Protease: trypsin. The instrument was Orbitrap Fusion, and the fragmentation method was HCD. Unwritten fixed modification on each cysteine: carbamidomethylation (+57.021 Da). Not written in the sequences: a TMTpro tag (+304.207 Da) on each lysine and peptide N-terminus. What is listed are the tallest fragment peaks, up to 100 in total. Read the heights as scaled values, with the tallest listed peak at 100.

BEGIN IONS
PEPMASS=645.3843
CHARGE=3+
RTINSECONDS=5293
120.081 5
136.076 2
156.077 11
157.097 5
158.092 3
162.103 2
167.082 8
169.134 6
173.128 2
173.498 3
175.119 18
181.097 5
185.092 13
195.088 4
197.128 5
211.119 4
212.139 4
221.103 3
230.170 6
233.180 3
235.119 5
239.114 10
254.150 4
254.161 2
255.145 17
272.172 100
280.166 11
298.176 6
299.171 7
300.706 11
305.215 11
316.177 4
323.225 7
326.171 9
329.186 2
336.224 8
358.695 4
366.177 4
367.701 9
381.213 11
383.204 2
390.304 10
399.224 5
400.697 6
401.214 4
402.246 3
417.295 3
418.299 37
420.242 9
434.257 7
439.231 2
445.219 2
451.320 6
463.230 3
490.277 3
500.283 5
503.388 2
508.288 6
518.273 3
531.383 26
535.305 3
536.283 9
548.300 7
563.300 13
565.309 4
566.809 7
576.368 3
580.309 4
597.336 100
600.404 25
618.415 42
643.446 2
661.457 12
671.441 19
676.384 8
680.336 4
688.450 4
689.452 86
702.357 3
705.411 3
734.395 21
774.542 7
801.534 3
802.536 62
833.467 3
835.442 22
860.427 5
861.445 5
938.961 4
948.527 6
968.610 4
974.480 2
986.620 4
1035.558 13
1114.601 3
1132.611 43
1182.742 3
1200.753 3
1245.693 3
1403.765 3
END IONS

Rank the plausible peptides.
LISALPSLTHPVEPR
ID confidence: near certain

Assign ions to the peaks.
175.119 (y1), 272.172 (y2), 401.214 (y3), 500.283 (y4), 597.336 (y5), 299.171 (y5++), 734.395 (y6), 367.701 (y6++), 835.442 (y7), 948.527 (y8), 1035.558 (y9), 1132.611 (y10), 566.809 (y10++), 1245.693 (y11), 1403.765 (y13), 418.299 (b1), 531.383 (b2), 618.415 (b3), 689.452 (b4), 802.536 (b5), 986.620 (b7), 1200.753 (b9), 158.092 (y1-NH3), 254.161 (y2-H2O), 255.145 (y2-NH3), 383.204 (y3-H2O), 580.309 (y5-NH3), 358.695 (y6-H2O++), 1114.601 (y10-H2O), 600.404 (b3-H2O), 671.441 (b4-H2O), 968.610 (b7-H2O), 1182.742 (b9-H2O), 390.304 (a1), 503.388 (a2), 661.457 (a4), 774.542 (a5), 157.097 (PS-CO internal), 167.082 (PS-H2O internal), 169.134 (PV-CO internal), 185.092 (PS internal), 197.128 (PV internal), 211.119 (TH-CO internal), 221.103 (TH-H2O internal), 235.119 (HP internal), 239.114 (TH internal), 280.166 (LPS-H2O internal), 298.176 (LPS internal), 326.171 (PVE internal), 399.224 (PSLT internal), 439.231 (SLTH internal), 463.230 (HPVE internal), 536.283 (PSLTH internal), 305.215 (cleaved tag)